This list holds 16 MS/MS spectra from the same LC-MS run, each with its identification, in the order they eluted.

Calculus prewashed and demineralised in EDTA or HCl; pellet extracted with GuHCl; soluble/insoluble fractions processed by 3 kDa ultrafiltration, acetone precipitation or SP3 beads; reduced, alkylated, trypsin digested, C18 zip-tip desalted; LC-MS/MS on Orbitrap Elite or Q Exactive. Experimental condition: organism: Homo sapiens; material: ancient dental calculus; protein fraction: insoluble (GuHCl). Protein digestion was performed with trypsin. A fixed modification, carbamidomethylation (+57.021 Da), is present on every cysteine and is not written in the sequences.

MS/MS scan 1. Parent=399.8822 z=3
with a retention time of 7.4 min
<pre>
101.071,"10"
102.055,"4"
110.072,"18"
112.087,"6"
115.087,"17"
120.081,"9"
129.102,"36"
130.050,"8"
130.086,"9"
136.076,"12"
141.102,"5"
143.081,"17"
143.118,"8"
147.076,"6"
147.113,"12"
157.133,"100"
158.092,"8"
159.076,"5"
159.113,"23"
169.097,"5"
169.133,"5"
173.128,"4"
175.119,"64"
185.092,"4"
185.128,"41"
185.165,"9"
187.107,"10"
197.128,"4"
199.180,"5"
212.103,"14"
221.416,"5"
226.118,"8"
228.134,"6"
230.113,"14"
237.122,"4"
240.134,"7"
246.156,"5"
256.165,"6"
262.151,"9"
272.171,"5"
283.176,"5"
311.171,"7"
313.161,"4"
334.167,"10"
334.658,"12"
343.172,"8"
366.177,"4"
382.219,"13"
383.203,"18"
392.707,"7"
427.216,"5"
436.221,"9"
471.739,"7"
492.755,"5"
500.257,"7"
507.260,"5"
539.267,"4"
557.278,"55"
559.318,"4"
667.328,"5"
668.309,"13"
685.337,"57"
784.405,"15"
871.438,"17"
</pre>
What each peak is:
157.133 → a2
175.119 → y1
685.337 → y6
557.278 → y5
185.128 → b2
159.113 → int. SV-CO
110.072 → imm(H)
871.438 → y8
115.087 → int. AA-CO
143.081 → int. AA
784.405 → y7
212.103 → int. AAS-H2O
230.113 → int. AAS
668.309 → y6-NH3
334.658 → y6-NH3 2+
187.107 → int. SV
101.071 → imm(Q)
334.167 → y6-H2O 2+
436.221 → y8 2+
262.151 → y2
343.172 → y6 2+
158.092 → y1-NH3
500.257 → y4
392.707 → y7 2+
471.739 → y9 2+
256.165 → b3
112.087 → imm(R-NH3)
228.134 → int. VQ
667.328 → y6-H2O
507.260 → y10 2+
169.097 → int. SV-H2O
159.076 → int. AS
427.216 → y8-H2O 2+
539.267 → y5-H2O
Call: ALAASVQGTHSR (99%)
Bond coverage: 9 of 11

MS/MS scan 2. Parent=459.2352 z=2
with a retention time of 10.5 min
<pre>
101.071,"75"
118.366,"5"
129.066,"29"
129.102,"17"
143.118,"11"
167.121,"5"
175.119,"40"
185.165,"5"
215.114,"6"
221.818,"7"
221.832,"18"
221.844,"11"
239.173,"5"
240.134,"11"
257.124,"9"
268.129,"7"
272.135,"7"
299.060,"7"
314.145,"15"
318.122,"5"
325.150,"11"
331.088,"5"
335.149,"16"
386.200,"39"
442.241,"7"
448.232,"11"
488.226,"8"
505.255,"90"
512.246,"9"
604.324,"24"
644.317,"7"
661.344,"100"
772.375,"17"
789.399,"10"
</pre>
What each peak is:
661.344 → y6
505.255 → y4
101.071 → a2
175.119 → y1
129.066 → b2
604.324 → y5
772.375 → y7-NH3
335.149 → y2
314.145 → b4
448.232 → y3
789.399 → y7
257.124 → b3
488.226 → y4-NH3
644.317 → y6-NH3
318.122 → y2-NH3
Call: GAQGVGLCR (99%)
Bond coverage: 7 of 8

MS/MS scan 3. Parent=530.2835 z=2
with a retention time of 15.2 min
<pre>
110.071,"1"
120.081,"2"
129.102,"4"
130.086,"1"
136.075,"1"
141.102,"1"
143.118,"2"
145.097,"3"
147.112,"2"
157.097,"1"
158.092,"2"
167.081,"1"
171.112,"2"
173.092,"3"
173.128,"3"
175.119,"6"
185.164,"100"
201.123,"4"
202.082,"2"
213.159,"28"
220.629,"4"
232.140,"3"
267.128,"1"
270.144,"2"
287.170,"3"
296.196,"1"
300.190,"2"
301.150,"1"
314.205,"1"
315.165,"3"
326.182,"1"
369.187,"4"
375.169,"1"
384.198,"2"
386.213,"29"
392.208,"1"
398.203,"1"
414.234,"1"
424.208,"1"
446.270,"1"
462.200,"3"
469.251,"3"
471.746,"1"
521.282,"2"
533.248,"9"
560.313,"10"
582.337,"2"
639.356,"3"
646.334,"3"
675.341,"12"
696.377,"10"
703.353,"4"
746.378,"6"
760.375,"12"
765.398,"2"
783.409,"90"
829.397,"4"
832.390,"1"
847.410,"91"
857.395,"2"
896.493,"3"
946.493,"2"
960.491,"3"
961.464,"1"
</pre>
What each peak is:
185.164 → a2
847.410 → y9
783.409 → y9-CH4SO
386.213 → y4
213.159 → b2
760.375 → y8
696.377 → y8-CH4SO
533.248 → y5
175.119 → y1
369.187 → y4-NH3
703.353 → y7
201.123 → int. IS
829.397 → y9-H2O
960.491 → y10
639.356 → y7-CH4SO
896.493 → y10-CH4SO
173.128 → int. IS-CO
315.165 → int. ISGG
232.140 → y2
646.334 → y6
469.251 → y5-CH4SO
521.282 → precursor-H2O 2+
202.082 → int. SGG
300.190 → b3
143.118 → int. GL-CO
158.092 → y1-NH3
171.112 → int. GL
582.337 → y6-CH4SO
392.208 → y9-CH4SO 2+
375.169 → int. GGLM[+15.9949]
424.208 → y9 2+
414.234 → b5
471.746 → y10-H2O 2+
267.128 → y5 2+
Call: VISGGLM[+15.9949]PGGR (99%)
Bond coverage: 9 of 10

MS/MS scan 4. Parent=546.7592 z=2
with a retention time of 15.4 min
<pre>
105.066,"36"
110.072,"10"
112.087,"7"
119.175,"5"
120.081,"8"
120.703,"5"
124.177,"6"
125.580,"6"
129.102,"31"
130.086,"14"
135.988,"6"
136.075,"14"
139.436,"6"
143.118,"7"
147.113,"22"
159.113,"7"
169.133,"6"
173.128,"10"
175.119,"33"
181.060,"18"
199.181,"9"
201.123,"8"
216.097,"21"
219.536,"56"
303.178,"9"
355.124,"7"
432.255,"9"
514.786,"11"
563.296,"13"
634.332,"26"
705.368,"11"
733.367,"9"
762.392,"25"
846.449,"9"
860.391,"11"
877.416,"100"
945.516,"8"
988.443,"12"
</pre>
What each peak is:
877.416 → y9
175.119 → y1
634.332 → y6
762.392 → y8
216.097 → b2
563.296 → y5
988.443 → y10-NH3
705.368 → y7
860.391 → y9-NH3
173.128 → int. SI-CO
432.255 → y4
201.123 → int. SI
112.087 → imm(R-NH3)
Call: SQDGAAMSIGR (99%)
Bond coverage: 7 of 10

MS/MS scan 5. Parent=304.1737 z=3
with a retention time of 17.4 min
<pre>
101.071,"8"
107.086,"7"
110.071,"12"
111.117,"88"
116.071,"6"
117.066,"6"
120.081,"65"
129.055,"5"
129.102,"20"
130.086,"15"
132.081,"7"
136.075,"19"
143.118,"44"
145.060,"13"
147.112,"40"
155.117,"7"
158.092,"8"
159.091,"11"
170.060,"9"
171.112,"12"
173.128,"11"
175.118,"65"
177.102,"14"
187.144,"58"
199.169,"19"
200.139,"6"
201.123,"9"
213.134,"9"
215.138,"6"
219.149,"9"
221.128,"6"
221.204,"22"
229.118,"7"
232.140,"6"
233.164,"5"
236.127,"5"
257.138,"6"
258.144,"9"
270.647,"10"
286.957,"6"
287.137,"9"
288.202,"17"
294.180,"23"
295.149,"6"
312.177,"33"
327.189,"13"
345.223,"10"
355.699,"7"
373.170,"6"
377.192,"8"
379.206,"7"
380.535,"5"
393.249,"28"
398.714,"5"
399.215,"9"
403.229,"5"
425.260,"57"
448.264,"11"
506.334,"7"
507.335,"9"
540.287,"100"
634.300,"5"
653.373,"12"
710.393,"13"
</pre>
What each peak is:
540.287 → y4
175.118 → y1
425.260 → y3
312.177 → y2
327.189 → y5 2+
710.393 → y6
110.071 → imm(H)
653.373 → y5
173.128 → a2
270.647 → y4 2+
399.215 → y7 2+
258.144 → b3
213.134 → y3 2+
201.123 → b2
158.092 → y1-NH3
355.699 → y6 2+
295.149 → y2-NH3
373.170 → int. SGLD
Call: LSGLDLHR (90%)
Bond coverage: 7 of 7

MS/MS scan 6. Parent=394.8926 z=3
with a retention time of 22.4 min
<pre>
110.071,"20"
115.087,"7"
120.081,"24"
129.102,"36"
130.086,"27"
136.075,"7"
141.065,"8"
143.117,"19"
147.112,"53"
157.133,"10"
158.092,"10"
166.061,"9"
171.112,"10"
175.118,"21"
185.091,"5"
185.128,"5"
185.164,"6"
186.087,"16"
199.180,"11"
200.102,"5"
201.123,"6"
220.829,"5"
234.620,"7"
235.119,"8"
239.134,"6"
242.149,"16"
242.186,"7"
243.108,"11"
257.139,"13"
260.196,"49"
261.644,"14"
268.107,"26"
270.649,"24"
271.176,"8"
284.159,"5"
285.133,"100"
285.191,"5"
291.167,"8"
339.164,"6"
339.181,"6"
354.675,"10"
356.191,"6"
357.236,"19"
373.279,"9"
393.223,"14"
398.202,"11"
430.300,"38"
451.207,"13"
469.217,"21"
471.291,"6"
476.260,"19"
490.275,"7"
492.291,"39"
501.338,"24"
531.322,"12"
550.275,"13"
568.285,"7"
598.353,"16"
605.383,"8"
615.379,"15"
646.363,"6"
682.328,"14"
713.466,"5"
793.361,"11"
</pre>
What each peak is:
285.133 → b2
147.112 → y1
260.196 → y2
430.300 → y4
129.102 → y1-H2O
130.086 → y1-NH3
120.081 → imm(F)
501.338 → y5
469.217 → b4
110.071 → imm(H)
143.117 → int. GI-CO
598.353 → y6-NH3
186.087 → int. NA
242.149 → int. AGI
615.379 → y6
682.328 → b6
451.207 → b4-H2O
550.275 → b5-H2O
257.139 → a2
243.108 → int. NAG
793.361 → b8-NH3
398.202 → int. PSVN
158.092 → int. NA-CO
171.112 → int. GI
373.279 → y3
235.119 → int. HP
242.186 → y2-H2O
568.285 → b5
356.191 → int. NAGI
284.159 → int. PSV
185.091 → int. PS
Call: FHPSVNAGIIK (99%)
Bond coverage: 8 of 10

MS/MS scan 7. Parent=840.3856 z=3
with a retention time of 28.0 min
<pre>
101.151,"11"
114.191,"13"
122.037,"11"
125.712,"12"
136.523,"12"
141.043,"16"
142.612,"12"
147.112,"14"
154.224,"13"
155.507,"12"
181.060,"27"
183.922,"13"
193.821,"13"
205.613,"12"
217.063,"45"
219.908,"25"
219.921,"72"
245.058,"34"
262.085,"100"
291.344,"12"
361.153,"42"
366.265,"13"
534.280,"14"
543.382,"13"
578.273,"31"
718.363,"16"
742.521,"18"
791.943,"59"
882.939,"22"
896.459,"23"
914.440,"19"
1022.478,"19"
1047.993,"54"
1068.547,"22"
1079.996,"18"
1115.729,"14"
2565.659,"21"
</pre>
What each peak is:
262.085 → b2
1047.993 → y18-CH4SO 2+
361.153 → b3
245.058 → b2-NH3
578.273 → y4
896.459 → y8-CH4SO
914.440 → y15 2+
1022.478 → y17 2+
1079.996 → y18 2+
718.363 → y12 2+
147.112 → y1
Call: M[+15.9949]NVDTDTQYAFTRPVADHM[+15.9949]FK (90%)
Bond coverage: 7 of 20

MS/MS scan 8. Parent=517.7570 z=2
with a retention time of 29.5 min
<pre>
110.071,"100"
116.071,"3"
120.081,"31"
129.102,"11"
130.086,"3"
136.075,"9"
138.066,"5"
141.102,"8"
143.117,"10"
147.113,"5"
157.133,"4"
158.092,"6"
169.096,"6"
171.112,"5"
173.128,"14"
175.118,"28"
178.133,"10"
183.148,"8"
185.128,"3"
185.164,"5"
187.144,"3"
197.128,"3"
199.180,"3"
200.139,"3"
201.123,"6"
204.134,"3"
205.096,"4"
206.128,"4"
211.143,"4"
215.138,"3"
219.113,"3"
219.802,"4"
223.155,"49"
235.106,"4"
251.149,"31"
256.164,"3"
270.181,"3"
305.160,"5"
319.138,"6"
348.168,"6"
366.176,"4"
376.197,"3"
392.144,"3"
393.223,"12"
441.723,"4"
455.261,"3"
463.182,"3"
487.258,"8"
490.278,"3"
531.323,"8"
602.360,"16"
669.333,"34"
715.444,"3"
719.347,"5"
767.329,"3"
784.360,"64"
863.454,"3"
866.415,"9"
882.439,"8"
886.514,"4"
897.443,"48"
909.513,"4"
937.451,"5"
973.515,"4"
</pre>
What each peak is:
110.071 → imm(H)
784.360 → y6
223.155 → a2
897.443 → y7
669.333 → y5
251.149 → b2
120.081 → imm(F)
175.118 → y1
393.223 → y3
348.168 → b3-H2O
158.092 → y1-NH3
305.160 → y2-NH3
366.176 → b3
392.144 → int. DFE
767.329 → y6-NH3
219.113 → int. AF
376.197 → y3-NH3
463.182 → int. DFEA
Call: HLDFEAFR (99%)
Bond coverage: 5 of 7

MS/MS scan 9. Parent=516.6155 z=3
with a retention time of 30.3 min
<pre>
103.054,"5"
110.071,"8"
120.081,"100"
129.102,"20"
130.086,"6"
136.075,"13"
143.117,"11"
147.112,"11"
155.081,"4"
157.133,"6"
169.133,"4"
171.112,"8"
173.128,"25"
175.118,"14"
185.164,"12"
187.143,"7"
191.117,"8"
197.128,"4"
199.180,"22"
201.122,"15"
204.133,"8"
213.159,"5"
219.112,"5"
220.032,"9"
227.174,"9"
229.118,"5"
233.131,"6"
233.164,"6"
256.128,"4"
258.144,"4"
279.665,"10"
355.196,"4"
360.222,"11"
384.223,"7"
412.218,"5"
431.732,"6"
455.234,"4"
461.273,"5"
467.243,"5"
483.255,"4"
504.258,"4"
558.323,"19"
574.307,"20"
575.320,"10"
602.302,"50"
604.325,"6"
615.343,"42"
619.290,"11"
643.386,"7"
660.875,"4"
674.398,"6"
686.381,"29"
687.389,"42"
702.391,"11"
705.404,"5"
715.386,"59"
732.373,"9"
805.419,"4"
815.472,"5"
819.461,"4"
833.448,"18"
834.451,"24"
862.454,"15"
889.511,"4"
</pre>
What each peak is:
120.081 → imm(F)
715.386 → b7
602.302 → b6
615.343 → y7
687.389 → a7
686.381 → y8
129.102 → y1-H2O
574.307 → a6
558.323 → y6
833.448 → y9
862.454 → b8
360.222 → y4
147.112 → y1
279.665 → y6 2+
204.133 → y2
431.732 → b8 2+
130.086 → y1-NH3
461.273 → y5
412.218 → int. PTGVG
219.112 → b5-H2O 2+
355.196 → int. PTGV
256.128 → int. GPT
258.144 → int. TGV
155.081 → int. PG
455.234 → b5
Call: RPGGSFIFAGPTGVGK (99%)
Bond coverage: 10 of 15

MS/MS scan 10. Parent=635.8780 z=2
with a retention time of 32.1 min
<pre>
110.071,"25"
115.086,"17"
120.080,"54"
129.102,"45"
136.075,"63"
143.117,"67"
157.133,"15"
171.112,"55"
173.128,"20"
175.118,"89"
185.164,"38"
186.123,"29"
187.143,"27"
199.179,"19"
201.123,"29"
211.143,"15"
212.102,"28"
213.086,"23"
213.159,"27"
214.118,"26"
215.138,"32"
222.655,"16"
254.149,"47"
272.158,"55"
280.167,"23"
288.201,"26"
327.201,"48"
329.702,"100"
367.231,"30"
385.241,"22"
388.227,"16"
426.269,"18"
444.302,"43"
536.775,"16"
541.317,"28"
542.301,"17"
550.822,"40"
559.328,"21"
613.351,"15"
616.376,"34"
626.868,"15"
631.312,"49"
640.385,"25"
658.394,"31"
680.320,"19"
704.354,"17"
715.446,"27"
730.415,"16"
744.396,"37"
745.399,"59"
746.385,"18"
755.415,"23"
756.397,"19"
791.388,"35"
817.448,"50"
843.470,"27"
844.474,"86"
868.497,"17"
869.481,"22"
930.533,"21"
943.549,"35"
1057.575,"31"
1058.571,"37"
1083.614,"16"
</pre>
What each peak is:
329.702 → y5 2+
175.118 → y1
143.117 → a2
272.158 → b3
171.112 → b2
254.149 → b3-H2O
444.302 → y3
550.822 → y9 2+
658.394 → y5
367.231 → b4-H2O
541.317 → y4-H2O
288.201 → y2
640.385 → y5-H2O
755.415 → y6-H2O
869.481 → y7-NH3
385.241 → b4
559.328 → y4
756.397 → y6-NH3
868.497 → y7-H2O
542.301 → y4-NH3
1083.614 → y9-NH3
626.868 → precursor-H2O 2+
613.351 → b6
Call: AVTLLDVDRLR (99%)
Bond coverage: 8 of 10

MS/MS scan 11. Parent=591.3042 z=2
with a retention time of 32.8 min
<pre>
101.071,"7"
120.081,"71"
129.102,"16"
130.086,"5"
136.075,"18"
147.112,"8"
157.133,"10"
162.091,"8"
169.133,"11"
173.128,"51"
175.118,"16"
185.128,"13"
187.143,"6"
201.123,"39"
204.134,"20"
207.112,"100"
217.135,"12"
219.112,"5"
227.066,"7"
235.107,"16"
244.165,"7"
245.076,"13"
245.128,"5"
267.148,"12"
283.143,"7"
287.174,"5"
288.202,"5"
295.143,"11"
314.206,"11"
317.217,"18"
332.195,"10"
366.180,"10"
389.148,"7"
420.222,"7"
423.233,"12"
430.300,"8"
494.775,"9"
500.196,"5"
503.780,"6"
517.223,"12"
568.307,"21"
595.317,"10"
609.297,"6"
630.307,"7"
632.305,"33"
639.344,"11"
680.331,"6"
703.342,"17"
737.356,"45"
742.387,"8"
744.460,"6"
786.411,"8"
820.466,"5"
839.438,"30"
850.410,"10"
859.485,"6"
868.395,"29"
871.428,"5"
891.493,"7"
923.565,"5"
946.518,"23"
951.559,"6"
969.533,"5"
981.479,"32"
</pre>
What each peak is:
120.081 → imm(F)
173.128 → a2
737.356 → y7
201.123 → b2
981.479 → y9
868.395 → y8
175.118 → y1
423.233 → y3
314.206 → b3
609.297 → y5
680.331 → y6
Call: TVLMGAADTFR (99%)
Bond coverage: 7 of 10

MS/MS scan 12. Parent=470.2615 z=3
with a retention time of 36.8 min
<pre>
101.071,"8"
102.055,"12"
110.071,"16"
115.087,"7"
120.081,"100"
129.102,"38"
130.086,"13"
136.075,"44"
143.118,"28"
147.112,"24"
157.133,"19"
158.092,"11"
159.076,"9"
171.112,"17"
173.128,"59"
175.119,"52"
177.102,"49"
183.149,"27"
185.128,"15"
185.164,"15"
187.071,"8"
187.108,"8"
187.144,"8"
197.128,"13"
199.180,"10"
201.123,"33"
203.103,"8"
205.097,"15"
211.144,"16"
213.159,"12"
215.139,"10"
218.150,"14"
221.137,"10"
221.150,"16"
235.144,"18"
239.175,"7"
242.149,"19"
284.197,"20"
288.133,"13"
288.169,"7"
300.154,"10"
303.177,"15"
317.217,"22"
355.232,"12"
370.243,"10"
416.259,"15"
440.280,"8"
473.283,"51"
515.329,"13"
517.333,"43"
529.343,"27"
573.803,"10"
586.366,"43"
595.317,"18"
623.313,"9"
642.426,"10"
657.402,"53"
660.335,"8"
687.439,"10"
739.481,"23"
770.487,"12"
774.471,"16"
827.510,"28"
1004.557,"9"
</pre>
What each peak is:
120.081 → imm(F)
177.102 → a2
517.333 → y5
129.102 → y1-H2O
201.123 → y2-NH3
147.112 → y1
317.217 → y3
774.471 → y8
205.097 → b2
218.150 → y2
288.133 → b3-H2O
130.086 → y1-NH3
102.055 → imm(E)
687.439 → y7
1004.557 → y10
Call: GFTVTESGITVVAK (99%)
Bond coverage: 8 of 13

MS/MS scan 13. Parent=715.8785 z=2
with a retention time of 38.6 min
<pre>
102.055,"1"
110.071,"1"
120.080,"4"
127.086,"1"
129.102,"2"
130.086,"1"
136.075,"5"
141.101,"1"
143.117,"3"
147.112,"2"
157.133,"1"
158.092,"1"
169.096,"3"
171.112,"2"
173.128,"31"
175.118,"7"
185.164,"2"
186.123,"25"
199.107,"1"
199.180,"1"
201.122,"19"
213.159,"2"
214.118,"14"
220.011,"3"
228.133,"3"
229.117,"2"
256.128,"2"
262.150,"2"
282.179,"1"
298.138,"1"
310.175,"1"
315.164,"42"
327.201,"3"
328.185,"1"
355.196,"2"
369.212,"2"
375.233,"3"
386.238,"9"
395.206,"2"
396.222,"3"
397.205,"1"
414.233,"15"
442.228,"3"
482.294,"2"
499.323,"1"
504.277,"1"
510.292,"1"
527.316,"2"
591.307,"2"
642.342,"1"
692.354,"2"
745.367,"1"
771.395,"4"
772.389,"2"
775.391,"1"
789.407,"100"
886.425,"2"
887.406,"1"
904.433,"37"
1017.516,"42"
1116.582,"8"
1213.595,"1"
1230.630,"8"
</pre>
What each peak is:
789.407 → y7
315.164 → b3
1017.516 → y9
904.433 → y8
173.128 → a2
186.123 → int. NV-CO
201.122 → b2
414.233 → b4
214.118 → int. NV
386.238 → a4
1230.630 → y11
1116.582 → y10
175.118 → y1
771.395 → y7-H2O
327.201 → int. INV
396.222 → b4-H2O
228.133 → int. IN
375.233 → y3
442.228 → int. NVLD
395.206 → y7 2+
185.164 → int. VL-CO
171.112 → int. PT-CO
262.150 → y2
591.307 → y5
213.159 → int. VL
692.354 → y6
527.316 → b5
229.117 → int. LD
886.425 → y8-H2O
397.205 → b4-NH3
642.342 → b6
499.323 → a5
298.138 → b3-NH3
887.406 → y8-NH3
158.092 → y1-NH3
199.107 → int. PT
1213.595 → y11-NH3
510.292 → b5-NH3
328.185 → int. VLD
504.277 → y4
102.055 → imm(E)
Call: SINVLDPTSELSR (99%)
Bond coverage: 11 of 12

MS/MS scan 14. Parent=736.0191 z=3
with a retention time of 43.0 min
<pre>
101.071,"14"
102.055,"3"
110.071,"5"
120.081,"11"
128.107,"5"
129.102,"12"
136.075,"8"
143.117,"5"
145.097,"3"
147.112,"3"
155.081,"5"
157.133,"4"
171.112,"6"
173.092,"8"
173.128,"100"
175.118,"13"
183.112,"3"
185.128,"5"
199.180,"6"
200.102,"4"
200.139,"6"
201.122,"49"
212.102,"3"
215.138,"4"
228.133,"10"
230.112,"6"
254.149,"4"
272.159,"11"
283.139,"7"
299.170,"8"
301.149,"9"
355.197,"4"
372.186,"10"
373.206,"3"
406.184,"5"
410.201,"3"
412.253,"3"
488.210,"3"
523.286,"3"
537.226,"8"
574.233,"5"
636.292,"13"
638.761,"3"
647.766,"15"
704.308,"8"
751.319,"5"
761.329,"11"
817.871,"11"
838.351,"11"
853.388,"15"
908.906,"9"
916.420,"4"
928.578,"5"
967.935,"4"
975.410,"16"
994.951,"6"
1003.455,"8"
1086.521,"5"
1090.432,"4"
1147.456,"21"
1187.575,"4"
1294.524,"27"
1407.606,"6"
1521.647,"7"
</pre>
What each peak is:
173.128 → a2
201.122 → b2
1294.524 → y11
1147.456 → y10
975.410 → y8
647.766 → y11 2+
853.388 → y15 2+
101.071 → imm(Q)
636.292 → y5
175.118 → y1
272.159 → b3
838.351 → y7
120.081 → imm(F)
761.329 → y13 2+
817.871 → y14 2+
372.186 → int. ATQA
228.133 → int. LN
301.149 → int. ATQ
908.906 → y16-NH3 2+
537.226 → y4
1003.455 → y18 2+
299.170 → int. ALN
173.092 → int. AT
704.308 → y12 2+
283.139 → int. ATQ-H2O
1521.647 → y13
171.112 → int. VA
994.951 → y18-NH3 2+
230.112 → int. TQ
1407.606 → y12
200.139 → int. LN-CO
406.184 → y3
574.233 → y10 2+
751.319 → y6
185.128 → int. AL
110.071 → imm(H)
155.081 → int. AT-H2O
143.117 → int. VA-CO
355.197 → b4-H2O
200.102 → int. QA
1090.432 → y9
254.149 → b3-H2O
157.133 → int. AL-CO
967.935 → y17 2+
183.112 → b2-H2O
412.253 → int. ALNI
212.102 → int. TQ-H2O
145.097 → int. AT-CO
488.210 → y8 2+
638.761 → y11-H2O 2+
373.206 → b4
Call: TVATQALNIFGDHSDVMACR (99%)
Bond coverage: 17 of 19

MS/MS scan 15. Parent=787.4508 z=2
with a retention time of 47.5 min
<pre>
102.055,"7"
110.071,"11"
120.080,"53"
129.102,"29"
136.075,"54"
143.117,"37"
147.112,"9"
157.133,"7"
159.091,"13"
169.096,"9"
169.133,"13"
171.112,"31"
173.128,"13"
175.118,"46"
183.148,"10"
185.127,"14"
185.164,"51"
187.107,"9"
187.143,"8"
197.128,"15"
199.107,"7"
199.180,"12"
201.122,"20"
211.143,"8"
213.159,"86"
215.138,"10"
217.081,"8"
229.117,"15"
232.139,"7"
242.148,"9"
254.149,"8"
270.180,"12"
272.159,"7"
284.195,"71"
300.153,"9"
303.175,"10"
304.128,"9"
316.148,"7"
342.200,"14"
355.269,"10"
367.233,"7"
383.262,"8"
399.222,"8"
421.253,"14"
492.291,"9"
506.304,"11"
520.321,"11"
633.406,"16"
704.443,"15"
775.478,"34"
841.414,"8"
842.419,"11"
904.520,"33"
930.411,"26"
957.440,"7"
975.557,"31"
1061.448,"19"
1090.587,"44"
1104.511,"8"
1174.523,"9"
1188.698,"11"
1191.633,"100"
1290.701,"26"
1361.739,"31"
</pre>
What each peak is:
1191.633 → y11
213.159 → b2
284.195 → b3
120.080 → imm(F)
185.164 → a2
175.118 → y1
1090.587 → y10
143.117 → int. AV-CO
775.478 → y7
904.520 → y8
975.557 → y9
1361.739 → y13
171.112 → int. AV
1290.701 → y12
201.122 → int. VT
633.406 → y5
704.443 → y6
185.127 → int. LA
421.253 → y3
173.128 → int. VT-CO
520.321 → y4
355.269 → a4
383.262 → b4
254.149 → int. AVT-H2O
217.081 → int. TD
157.133 → int. LA-CO
102.055 → imm(E)
272.159 → int. AVT
316.148 → int. VTD
Call: VLAVTDAEAAIVFVR (99%)
Bond coverage: 12 of 14

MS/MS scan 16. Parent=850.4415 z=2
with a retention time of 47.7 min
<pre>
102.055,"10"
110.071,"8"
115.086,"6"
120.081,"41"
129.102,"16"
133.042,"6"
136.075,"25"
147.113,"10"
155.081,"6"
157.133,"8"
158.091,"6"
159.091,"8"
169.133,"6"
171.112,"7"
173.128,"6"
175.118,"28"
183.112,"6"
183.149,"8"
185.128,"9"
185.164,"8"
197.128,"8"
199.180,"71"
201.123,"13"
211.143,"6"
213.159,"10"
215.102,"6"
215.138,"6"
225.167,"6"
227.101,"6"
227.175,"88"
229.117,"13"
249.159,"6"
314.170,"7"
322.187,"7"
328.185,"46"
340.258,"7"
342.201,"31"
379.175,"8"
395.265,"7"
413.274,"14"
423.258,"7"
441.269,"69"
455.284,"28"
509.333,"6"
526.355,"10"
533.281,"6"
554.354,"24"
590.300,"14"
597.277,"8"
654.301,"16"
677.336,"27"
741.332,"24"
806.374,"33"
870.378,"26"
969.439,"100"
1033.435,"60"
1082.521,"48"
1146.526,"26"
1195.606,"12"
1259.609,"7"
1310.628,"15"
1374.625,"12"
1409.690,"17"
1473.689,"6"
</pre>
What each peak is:
969.439 → y9-CH4SO
227.175 → b2
199.180 → a2
441.269 → b4
1033.435 → y9
1082.521 → y10-CH4SO
328.185 → int. IVD
120.081 → imm(F)
806.374 → y8-CH4SO
342.201 → int. DLI
175.118 → y1
677.336 → y7-CH4SO
870.378 → y8
1146.526 → y10
136.075 → imm(Y)
741.332 → y7
554.354 → b5
654.301 → y6
1310.628 → y12-CH4SO
590.300 → y6-CH4SO
413.274 → a4
201.123 → int. DL-CO
229.117 → int. DL
1374.625 → y12
1195.606 → y11-CH4SO
526.355 → a5
213.159 → int. IV
102.055 → imm(E)
185.164 → int. IV-CO
597.277 → y5
379.175 → y3
423.258 → b4-H2O
1259.609 → y11
1473.689 → y13
533.281 → y5-CH4SO
158.091 → y1-NH3
215.102 → int. VD
Call: LIVDLIYESGFAGM[+15.9949]R (99%)
Bond coverage: 11 of 14